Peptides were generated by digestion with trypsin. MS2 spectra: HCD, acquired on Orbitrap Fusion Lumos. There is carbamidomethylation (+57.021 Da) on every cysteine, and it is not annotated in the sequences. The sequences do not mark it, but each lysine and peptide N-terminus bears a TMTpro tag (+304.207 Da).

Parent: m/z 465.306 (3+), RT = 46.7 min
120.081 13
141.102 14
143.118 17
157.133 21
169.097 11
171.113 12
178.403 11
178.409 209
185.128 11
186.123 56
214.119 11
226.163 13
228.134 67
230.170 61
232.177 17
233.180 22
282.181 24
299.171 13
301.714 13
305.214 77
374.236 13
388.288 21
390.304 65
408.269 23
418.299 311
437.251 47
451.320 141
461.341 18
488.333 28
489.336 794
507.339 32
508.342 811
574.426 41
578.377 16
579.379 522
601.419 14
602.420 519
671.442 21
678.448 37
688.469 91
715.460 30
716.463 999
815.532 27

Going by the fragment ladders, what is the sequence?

In neutral form, the 3+ precursor at m/z 465.306 has a mass of 1392.896 Da.

y series from the C-terminal end, starting value H2O + H+ (19.018):
y1 451.320: +432.302 = K(+304.21)
y2 508.342: +57.022 = G
y3 579.379: +71.037 = A
y4 678.448: +99.069 = V
Difference between MH+ and the last y ion: 715.46 = an open gap

b series, N-terminal residue first, counted from a proton (1.007):
b1 418.299: +417.292 = L/I with the terminal +304.21
b2 489.336: +71.037 = A
b3 602.420: +113.084 = L/I
b4 716.463: +114.043 = N
b5 815.532: +99.069 = V
Last b -> MH+ - H2O (whole peptide): 560.36 = a gap that may be K(+304.21) + Q (this step gives no order)

The assignment is IALNVAGK, and calculation gives its mass as 1392.895 Da. Note that the steps do not separate L from I.

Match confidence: near certain
Identified fragments: b4 716.463, y2 508.342, b2 489.336, y3 579.379, b3 602.420, b1 418.299, y1 451.320, a4 688.469, cleaved tag 305.214, internal-LN 228.134, a1 390.304, internal-NV-CO 186.123, a3 574.426, y4 678.448, b5 815.532, internal-AL-CO 157.133, a2 461.341, internal-VA-CO 143.118, internal-ALN 299.171, y1++ 226.163, internal-VA 171.113, internal-AL 185.128, internal-NV 214.119